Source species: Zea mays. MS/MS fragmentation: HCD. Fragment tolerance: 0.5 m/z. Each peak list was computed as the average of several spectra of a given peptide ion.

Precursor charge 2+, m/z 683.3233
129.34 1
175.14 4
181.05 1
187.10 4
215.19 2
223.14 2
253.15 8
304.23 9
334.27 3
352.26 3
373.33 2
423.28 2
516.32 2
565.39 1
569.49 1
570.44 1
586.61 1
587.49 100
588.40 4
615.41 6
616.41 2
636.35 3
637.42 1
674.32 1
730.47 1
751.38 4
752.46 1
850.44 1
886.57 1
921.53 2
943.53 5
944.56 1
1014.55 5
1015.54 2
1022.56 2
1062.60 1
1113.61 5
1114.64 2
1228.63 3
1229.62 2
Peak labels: {"y1": 175.14, "b2": 253.15, "y2": 304.23, "b3-18": 334.27, "b3": 352.26, "b4": 423.28, "y4": 516.32, "b12-18(2+)": 587.49, "y5": 615.41, "y5 13C": 616.41, "b7": 636.35, "b7 13C": 637.42, "b8": 751.38, "b8 13C": 752.46, "b9": 850.44, "y9": 943.53, "y9 13C": 944.56, "y10": 1014.55, "y10 13C": 1015.54, "y11": 1113.61, "y11 13C": 1114.64, "y12": 1228.63, "y12 13C": 1229.62}
Proposed peptide: HDVAGGVDVPDER
Estimated probability: 0.99
Alternatives: -
Chemical formula: C56H88N18O22; Monoisotopic mass: 1364.6321 Da